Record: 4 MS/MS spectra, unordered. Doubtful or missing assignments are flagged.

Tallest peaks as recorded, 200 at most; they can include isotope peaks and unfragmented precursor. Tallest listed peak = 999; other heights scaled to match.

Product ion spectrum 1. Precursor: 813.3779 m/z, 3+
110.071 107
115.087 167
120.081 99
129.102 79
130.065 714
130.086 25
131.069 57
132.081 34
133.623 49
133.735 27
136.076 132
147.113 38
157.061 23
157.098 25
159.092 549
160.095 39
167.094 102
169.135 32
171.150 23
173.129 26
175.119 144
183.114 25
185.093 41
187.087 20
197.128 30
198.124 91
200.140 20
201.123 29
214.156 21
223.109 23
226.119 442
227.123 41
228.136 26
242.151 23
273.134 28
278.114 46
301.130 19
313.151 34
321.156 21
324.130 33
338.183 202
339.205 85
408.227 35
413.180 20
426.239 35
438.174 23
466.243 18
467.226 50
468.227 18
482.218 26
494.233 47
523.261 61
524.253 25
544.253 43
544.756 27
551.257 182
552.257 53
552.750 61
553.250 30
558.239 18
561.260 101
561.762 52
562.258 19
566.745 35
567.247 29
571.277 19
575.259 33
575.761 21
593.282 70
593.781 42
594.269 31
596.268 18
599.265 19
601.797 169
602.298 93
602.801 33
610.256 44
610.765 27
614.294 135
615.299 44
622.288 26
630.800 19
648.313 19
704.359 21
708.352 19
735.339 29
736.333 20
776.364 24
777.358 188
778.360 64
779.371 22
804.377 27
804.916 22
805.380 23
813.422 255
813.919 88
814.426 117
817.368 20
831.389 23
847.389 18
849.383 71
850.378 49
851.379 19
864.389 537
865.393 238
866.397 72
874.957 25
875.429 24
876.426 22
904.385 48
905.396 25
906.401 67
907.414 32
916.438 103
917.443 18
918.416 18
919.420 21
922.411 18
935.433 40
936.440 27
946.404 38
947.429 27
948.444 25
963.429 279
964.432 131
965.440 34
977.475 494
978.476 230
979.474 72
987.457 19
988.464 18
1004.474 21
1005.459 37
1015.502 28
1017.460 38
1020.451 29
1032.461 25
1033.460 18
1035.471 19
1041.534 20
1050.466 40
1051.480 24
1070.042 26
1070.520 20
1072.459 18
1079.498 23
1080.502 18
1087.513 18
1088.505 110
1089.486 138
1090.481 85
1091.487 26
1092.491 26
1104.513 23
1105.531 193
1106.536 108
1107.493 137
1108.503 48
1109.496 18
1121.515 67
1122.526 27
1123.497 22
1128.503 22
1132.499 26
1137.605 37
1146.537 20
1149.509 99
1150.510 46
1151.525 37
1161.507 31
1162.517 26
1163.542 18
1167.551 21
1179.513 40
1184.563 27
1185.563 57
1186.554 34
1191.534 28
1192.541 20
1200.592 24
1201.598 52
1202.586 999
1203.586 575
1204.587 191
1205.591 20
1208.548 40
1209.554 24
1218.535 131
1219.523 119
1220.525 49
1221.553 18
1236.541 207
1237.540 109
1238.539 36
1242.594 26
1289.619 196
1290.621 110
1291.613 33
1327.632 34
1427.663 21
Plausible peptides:
  LNEH[+57.0215]PSNNWSPQLSYFEYR (confidence 65%)
  LNE[+57.0215]HPSNNWSPQLSYFEYR (confidence 5%)
Neutral mass: 2437.112 Da
Matched peaks, taking the likeliest candidate: 110.071 = imm H; 120.081 = imm F; 136.076 = imm Y; 157.098 = internal PS-CO; 159.092 = imm W; 160.095 = imm W+i; 173.129 = internal LS-CO; 175.119 = y1; 183.114 = internal LS-H2O; 185.093 = internal PS; 198.124 = internal PQ-CO; 200.140 = a2; 201.123 = internal LS; 214.156 = internal QL-CO; 226.119 = internal PQ; 227.123 = internal PQ+i; 228.136 = b2; 242.151 = internal QL; 273.134 = internal NW-CO; 301.130 = internal NW; 313.151 = internal SPQ; 321.156 = y2-NH3; 324.130 = internal EH[+57.0215]; 338.183 = y2; 339.205 = internal PQL; 413.180 = internal PSNN; 426.239 = internal SPQL; 438.174 = internal NEH[+57.0215]; 467.226 = y3; 468.227 = y3+i; 482.218 = b8(2+); 523.261 = a4; 551.257 = b4; 552.257 = b4+i; 566.745 = b9-NH3(2+); 567.247 = b9-NH3(2+)+i; 575.259 = b9(2+); 575.761 = b9(2+)+i; 593.282 = y9-NH3(2+); 593.781 = y9-NH3(2+)+i; 601.797 = y9(2+); 602.298 = y9(2+)+i; 602.801 = y9(2+)+2i; 610.256 = b10-NH3(2+); 614.294 = y4; 615.299 = y4+i; 648.313 = b5; 735.339 = b6; 777.358 = y5; 778.360 = y5+i; 831.389 = b14(2+); 849.383 = b7; 864.389 = y6; 865.393 = y6+i; 866.397 = y6+2i; 935.433 = y15-H2O(2+); 946.404 = b8-NH3; 963.429 = b8; 964.432 = b8+i; 965.440 = b8+2i; 977.475 = y7; 978.476 = y7+i; 979.474 = y7+2i; 1087.513 = y8-H2O; 1088.505 = y8-NH3; 1105.531 = y8; 1106.536 = y8+i; 1121.515 = a9; 1122.526 = a9+i; 1123.497 = b18-H2O(2+); 1132.499 = b18(2+); 1149.509 = b9; 1150.510 = b9+i; 1185.563 = y9-NH3; 1202.586 = y9; 1203.586 = y9+i; 1204.587 = y9+2i; 1205.591 = y9+3i; 1208.548 = a10; 1209.554 = a10+i; 1218.535 = b10-H2O; 1236.541 = b10; 1237.540 = b10+i; 1238.539 = b10+2i; 1289.619 = y10; 1290.621 = y10+i; 1291.613 = y10+2i

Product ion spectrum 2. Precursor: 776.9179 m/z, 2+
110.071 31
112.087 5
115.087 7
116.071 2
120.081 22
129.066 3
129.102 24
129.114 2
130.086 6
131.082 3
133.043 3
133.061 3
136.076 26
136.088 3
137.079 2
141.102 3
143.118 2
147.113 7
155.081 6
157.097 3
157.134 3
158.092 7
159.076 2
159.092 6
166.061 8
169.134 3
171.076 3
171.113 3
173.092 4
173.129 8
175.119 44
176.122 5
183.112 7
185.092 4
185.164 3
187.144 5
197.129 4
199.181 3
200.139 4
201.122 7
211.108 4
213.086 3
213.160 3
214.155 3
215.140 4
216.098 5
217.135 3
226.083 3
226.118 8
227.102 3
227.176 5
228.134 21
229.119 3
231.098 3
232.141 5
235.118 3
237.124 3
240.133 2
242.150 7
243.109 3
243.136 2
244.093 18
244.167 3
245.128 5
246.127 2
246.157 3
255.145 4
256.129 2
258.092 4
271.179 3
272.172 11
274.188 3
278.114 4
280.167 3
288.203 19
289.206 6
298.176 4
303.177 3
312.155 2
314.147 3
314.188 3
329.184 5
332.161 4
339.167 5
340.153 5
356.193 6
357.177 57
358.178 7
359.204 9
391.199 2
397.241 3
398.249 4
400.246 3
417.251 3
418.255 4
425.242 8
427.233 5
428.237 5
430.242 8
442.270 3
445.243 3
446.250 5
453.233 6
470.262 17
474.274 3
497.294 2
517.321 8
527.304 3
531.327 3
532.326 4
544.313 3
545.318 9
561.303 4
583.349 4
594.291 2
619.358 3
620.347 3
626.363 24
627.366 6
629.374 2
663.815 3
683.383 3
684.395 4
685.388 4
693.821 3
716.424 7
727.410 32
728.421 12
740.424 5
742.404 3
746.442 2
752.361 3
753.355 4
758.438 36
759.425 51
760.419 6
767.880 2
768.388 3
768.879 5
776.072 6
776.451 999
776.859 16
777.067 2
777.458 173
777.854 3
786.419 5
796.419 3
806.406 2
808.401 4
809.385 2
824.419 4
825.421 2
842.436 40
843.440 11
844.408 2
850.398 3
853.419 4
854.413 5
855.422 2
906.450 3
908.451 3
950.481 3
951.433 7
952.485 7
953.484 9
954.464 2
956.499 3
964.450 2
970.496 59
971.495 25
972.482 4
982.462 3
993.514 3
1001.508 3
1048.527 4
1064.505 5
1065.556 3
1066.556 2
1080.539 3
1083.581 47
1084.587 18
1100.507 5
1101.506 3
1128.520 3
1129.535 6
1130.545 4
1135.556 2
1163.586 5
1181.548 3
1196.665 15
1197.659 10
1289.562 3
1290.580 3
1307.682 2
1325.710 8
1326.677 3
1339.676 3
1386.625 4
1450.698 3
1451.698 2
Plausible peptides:
  INQ[+0.9840]LLQDTPVASPR (confidence 99%)
Elemental formula: C67H113N19O23; Calculated mass: 1551.8257 Da; Neutral mass: 1551.821 Da
Matched peaks: 112.087 = imm R-NH3; 129.114 = imm R; 131.082 = internal AS-CO; 143.118 = internal VA-CO; 157.097 = internal SP-CO; 158.092 = y1-NH3; 159.076 = internal AS; 169.134 = internal PV-CO; 171.113 = internal VA; 175.119 = y1; 176.122 = y1+i; 185.092 = internal SP; 197.129 = internal PV; 199.181 = internal LL-CO; 200.139 = a2; 211.108 = b2-NH3; 214.155 = internal LQ-CO; 215.140 = internal Q[+0.9840]L-CO; 216.098 = internal NQ[+0.9840]-CO; 227.176 = internal LL; 228.134 = b2; 242.150 = internal LQ; 243.136 = internal Q[+0.9840]L; 244.093 = internal NQ[+0.9840]; 255.145 = y2-NH3; 256.129 = internal ASP; 272.172 = y2; 280.167 = internal TPV-H2O; 298.176 = internal TPV; 329.184 = a3; 339.167 = b3-H2O; 340.153 = b3-NH3; 357.177 = b3; 358.178 = b3+i; 359.204 = y3; 430.242 = y4; 442.270 = a4; 453.233 = b4-NH3; 470.262 = b4; 583.349 = b5; 626.363 = y6; 627.366 = y6+i; 727.410 = y7; 824.419 = y8-H2O; 825.421 = y8-H2O+i; 842.436 = y8; 843.440 = y8+i; 952.485 = y9-H2O; 970.496 = y9; 971.495 = y9+i; 1083.581 = y10; 1084.587 = y10+i; 1196.665 = y11; 1197.659 = y11+i; 1325.710 = y12

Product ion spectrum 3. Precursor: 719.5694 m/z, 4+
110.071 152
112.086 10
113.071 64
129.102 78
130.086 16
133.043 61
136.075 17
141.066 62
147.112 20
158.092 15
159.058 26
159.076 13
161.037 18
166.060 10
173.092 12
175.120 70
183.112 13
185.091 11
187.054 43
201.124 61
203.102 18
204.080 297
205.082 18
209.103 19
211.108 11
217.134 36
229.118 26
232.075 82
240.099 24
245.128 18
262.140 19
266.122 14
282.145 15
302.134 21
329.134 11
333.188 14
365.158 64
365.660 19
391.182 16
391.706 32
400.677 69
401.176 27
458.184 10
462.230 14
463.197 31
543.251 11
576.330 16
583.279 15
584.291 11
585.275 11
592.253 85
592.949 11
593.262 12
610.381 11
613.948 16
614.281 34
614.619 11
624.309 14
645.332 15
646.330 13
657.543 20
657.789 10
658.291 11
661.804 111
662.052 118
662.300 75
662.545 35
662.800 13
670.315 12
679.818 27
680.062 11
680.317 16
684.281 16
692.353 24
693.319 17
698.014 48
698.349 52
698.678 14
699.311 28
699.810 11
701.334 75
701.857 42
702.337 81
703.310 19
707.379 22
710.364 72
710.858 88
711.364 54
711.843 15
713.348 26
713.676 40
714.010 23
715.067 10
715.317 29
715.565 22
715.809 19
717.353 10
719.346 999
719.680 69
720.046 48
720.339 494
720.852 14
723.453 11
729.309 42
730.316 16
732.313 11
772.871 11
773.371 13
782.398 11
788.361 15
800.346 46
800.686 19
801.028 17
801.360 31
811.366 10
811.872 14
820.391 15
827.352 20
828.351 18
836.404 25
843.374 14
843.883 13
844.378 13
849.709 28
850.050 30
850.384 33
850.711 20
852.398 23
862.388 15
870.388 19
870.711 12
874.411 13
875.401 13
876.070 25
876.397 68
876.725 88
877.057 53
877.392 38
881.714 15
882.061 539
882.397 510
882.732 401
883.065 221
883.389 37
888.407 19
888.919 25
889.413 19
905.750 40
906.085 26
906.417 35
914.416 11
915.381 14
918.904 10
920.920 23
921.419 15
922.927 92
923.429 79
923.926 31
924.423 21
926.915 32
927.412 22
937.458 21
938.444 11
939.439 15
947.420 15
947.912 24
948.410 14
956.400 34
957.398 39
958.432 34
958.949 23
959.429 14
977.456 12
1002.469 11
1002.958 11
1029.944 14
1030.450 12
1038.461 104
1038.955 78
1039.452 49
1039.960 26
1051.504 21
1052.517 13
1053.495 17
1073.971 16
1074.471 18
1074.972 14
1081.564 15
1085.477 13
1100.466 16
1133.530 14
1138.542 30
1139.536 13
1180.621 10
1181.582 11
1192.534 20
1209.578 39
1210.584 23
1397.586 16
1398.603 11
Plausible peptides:
  C[+57.0215]APFYNNRP[+15.9949]WRPAEGQDAHEC[+57.0215]QR (confidence 30%)
  C[+57.0215]APFYNNRPW[+15.9949]RPAEGQDAHEC[+57.0215]QR (confidence 30%)
  C[+57.0215]AP[+15.9949]FYNNRPWRPAEGQDAHEC[+57.0215]QR (confidence 10%)
Neutral mass: 2874.248 Da
Matched peaks, taking the likeliest candidate: 110.071 = imm H; 112.086 = imm R-NH3; 133.043 = a1; 136.075 = imm Y; 158.092 = y1-NH3; 175.120 = y1; 204.080 = a2; 205.082 = a2+i; 209.103 = internal AH; 217.134 = internal PF-CO; 232.075 = b2; 245.128 = internal PF; 329.134 = b3; 365.158 = y5(2+); 365.660 = y5(2+)+i; 400.677 = y6(2+); 401.176 = y6(2+)+i; 458.184 = y7(2+); 592.253 = y4; 661.804 = y21(4+); 662.052 = y21(4+)+i; 662.300 = y21(4+)+2i; 662.545 = y21(4+)+3i; 670.315 = y16(3+); 699.311 = y12(2+); 699.810 = y12(2+)+i; 715.067 = p-H2O(4+); 715.317 = p-NH3(4+); 715.565 = p-NH3(4+)+i; 729.309 = y5; 730.316 = y5+i; 788.361 = b12(2+); 800.346 = y6; 849.709 = y20(3+); 850.050 = y20(3+)+i; 850.384 = y20(3+)+2i; 850.711 = y20(3+)+3i; 870.388 = y14(2+); 882.061 = y21(3+); 882.397 = y21(3+)+i; 882.732 = y21(3+)+2i; 883.065 = y21(3+)+3i; 888.407 = b14(2+); 905.750 = y22(3+); 906.085 = y22(3+)+i; 906.417 = y22(3+)+2i; 915.381 = y7; 926.915 = y15(2+); 927.412 = y15(2+)+i; 1029.944 = b17-NH3(2+); 1030.450 = b17-NH3(2+)+i; 1038.461 = b17(2+); 1038.955 = b17(2+)+i; 1039.452 = b17(2+)+2i; 1039.960 = b17(2+)+3i; 1073.971 = b18(2+); 1074.471 = b18(2+)+i; 1074.972 = b18(2+)+2i; 1100.466 = y9; 1397.586 = y12

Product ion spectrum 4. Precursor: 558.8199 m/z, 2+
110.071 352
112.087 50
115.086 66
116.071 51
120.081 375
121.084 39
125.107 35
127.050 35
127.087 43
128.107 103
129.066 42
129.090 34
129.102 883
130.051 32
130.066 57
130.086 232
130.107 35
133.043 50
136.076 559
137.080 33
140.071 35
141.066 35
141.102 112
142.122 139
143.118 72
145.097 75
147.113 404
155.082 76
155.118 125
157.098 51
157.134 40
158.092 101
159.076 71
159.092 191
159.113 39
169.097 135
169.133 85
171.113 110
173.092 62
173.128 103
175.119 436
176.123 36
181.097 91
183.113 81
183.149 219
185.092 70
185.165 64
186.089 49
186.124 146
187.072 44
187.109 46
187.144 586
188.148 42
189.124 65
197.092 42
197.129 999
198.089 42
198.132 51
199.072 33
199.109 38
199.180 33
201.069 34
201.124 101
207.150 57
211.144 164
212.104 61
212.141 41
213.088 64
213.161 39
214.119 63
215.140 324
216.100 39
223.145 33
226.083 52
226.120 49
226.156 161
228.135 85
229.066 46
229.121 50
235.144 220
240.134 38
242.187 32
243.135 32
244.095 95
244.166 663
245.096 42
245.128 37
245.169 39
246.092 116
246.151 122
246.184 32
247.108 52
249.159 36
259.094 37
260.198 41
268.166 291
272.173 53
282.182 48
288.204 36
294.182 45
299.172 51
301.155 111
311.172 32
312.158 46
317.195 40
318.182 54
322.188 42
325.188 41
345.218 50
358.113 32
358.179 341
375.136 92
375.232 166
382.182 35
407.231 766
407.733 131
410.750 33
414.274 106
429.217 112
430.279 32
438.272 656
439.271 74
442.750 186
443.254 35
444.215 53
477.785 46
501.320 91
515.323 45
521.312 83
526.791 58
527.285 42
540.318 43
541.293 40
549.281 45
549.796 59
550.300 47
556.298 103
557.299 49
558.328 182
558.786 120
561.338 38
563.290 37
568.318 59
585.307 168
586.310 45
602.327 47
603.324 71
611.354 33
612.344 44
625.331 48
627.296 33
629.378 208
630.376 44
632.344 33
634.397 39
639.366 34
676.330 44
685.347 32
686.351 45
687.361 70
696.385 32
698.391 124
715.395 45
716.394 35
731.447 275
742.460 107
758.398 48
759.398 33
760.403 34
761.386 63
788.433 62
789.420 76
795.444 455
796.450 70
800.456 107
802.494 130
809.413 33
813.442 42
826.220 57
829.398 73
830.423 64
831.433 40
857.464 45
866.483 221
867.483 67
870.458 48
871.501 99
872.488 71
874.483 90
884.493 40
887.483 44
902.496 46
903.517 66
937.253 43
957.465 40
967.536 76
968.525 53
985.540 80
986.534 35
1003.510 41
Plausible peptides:
  M[+15.9949]LPARLPFR (confidence 35%)
Neutral mass: 1115.625 Da
Matched peaks: 112.087 = imm R-NH3; 120.081 = imm F; 121.084 = imm F+i; 158.092 = y1-NH3; 175.119 = y1; 176.123 = y1+i; 197.129 = b2-CH4SO; 198.132 = b2-CH4SO+i; 322.188 = y2; 358.179 = b3; 429.217 = b4; 521.312 = b5-CH4SO; 585.307 = b5; 586.310 = b5+i; 634.397 = b6-CH4SO; 698.391 = b6; 731.447 = b7-CH4SO; 795.444 = b7; 796.450 = b7+i

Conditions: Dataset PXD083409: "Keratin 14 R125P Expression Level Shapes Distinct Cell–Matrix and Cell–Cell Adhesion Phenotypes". Species sampled: Homo sapiens. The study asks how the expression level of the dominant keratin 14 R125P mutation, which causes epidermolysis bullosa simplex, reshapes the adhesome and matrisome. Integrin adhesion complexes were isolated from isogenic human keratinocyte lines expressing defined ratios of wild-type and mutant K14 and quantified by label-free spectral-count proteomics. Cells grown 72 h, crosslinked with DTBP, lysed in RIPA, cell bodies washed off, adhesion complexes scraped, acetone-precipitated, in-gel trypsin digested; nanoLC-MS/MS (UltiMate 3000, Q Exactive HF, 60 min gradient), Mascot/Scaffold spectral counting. The sample: material: integrin adhesion complexes from keratinocytes; time: 72 h culture; extract: DTBP-crosslinked integrin adhesion complex isolation, in-gel trypsin digestion. The protein sample was treated with trypsin for digestion. The spectra were recorded on Q Exactive HF.